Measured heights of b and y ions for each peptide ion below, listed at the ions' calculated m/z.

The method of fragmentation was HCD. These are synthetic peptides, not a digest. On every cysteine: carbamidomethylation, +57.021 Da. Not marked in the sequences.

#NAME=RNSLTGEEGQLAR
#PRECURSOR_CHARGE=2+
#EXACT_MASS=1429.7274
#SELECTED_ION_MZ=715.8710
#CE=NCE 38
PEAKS
175.119 : 1000 "y1", 246.156 : 120 "y2", 271.151 : 100 "b2", 315.172 : 20 "b6++", 358.183 : 100 "b3", 359.240 : 70 "y3", 379.693 : 30 "b7++", 444.215 : 70 "b8++", 471.267 : 160 "b4", 472.725 : 60 "b9++",
487.299 : 40 "y4", 536.755 : 40 "b10++", 544.320 : 560 "y5", 572.315 : 180 "b5", 593.297 : 20 "b11++", 629.337 : 100 "b6", 673.363 : 320 "y6", 758.379 : 450 "b7", 802.405 : 60 "y7", 859.427 : 440 "y8",
887.422 : 310 "b8", 944.443 : 250 "b9", 960.474 : 300 "y9", 1072.502 : 390 "b10", 1160.591 : 220 "y11", 1185.586 : 90 "b11", 1256.623 : 130 "b12", 1274.634 : 320 "y12"

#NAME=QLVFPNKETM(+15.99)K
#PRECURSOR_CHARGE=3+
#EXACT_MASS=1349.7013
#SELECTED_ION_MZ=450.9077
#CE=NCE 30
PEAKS
147.113 : 130 "y1", 242.150 : 40 "b2", 294.148 : 40 "y2", 326.670 : 30 "y5++", 341.218 : 20 "b3", 383.692 : 60 "y6++", 395.196 : 100 "y3", 432.218 : 1000 "y7++", 505.752 : 520 "y8++", 524.238 : 140 "y4",
555.287 : 50 "y9++", 602.805 : 10 "b10++", 652.333 : 120 "y5", 766.376 : 140 "y6", 863.429 : 280 "y7", 1010.498 : 20 "y8"

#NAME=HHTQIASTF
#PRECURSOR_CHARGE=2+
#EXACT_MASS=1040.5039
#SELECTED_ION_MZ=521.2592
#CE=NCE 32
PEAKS
166.086 : 1000 "y1", 252.619 : 140 "b4++", 267.134 : 460 "y2", 275.125 : 310 "b2", 309.161 : 400 "b5++", 344.680 : 180 "b6++", 388.196 : 60 "b7++", 504.231 : 470 "b4", 617.315 : 400 "b5", 688.353 : 480 "b6",
775.385 : 240 "b7", 876.432 : 130 "b8"

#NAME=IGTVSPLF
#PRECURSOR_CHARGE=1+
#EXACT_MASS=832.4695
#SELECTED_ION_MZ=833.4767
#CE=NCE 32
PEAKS
166.086 : 20 "y1", 171.113 : 40 "b2", 272.160 : 140 "b3", 279.170 : 220 "y2", 371.229 : 30 "b4", 376.223 : 1000 "y3", 458.261 : 80 "b5", 463.255 : 470 "y4", 555.314 : 70 "b6", 668.398 : 40 "b7"

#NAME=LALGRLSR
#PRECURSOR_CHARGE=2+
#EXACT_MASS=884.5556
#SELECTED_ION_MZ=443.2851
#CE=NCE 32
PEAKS
175.119 : 873 "y1", 185.128 : 1000 "b2", 262.151 : 127 "y2", 266.172 : 32 "y4++", 294.682 : 111 "y5++", 298.213 : 48 "b3", 351.224 : 365 "y6++", 355.234 : 16 "b4", 356.229 : 32 "b7++", 375.235 : 222 "y3",
386.743 : 587 "y7++", 511.335 : 206 "b5", 531.336 : 16 "y4", 588.358 : 143 "y5", 624.419 : 48 "b6", 701.442 : 206 "y6", 711.451 : 349 "b7", 772.479 : 159 "y7"

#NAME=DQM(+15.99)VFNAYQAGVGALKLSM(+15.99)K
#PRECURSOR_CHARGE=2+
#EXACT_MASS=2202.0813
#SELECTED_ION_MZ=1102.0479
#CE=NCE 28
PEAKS
244.093 : 333 "b2", 294.148 : 95 "y2", 381.180 : 428 "y3", 391.128 : 1000 "b3", 490.197 : 619 "b4", 494.264 : 333 "y4", 622.359 : 286 "y5", 637.265 : 238 "b5", 735.443 : 190 "y6", 751.308 : 95 "b6",
783.919 : 48 "y15++", 806.480 : 48 "y7", 822.345 : 524 "b7", 857.453 : 238 "y16++", 863.502 : 524 "y8", 906.987 : 143 "y17++", 962.570 : 95 "y9", 980.505 : 238 "y18++", 985.408 : 143 "b8", 1019.592 : 524 "y10",
1044.534 : 238 "y19++", 1090.629 : 476 "y11", 1113.467 : 48 "b9", 1184.504 : 143 "b10", 1218.688 : 286 "y12", 1381.751 : 238 "y13", 1452.788 : 95 "y14", 1566.831 : 48 "y15"

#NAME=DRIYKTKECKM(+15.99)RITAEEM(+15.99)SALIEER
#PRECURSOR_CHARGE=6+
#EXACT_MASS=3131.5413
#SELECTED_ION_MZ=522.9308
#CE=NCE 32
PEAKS
175.119 : 300 "y1", 272.135 : 20 "b2", 273.648 : 150 "y4++", 304.162 : 480 "y2", 330.190 : 60 "y5++", 385.219 : 20 "b3", 433.204 : 830 "y3", 441.568 : 10 "b10+++", 453.264 : 60 "b7++", 542.613 : 20 "b12+++",
546.288 : 1000 "y4", 548.283 : 120 "b4", 555.282 : 20 "y14+++", 597.800 : 70 "b9++", 613.990 : 40 "b14+++", 637.669 : 130 "b15+++", 659.372 : 870 "y5", 661.848 : 20 "b10++", 676.378 : 40 "b5", 680.684 : 460 "b16+++",
723.698 : 550 "b17+++", 730.409 : 50 "y6", 772.710 : 190 "b18+++", 801.720 : 50 "b19+++", 817.441 : 20 "y7", 819.731 : 20 "y20+++", 825.399 : 20 "b20+++", 1085.043 : 20 "b17++"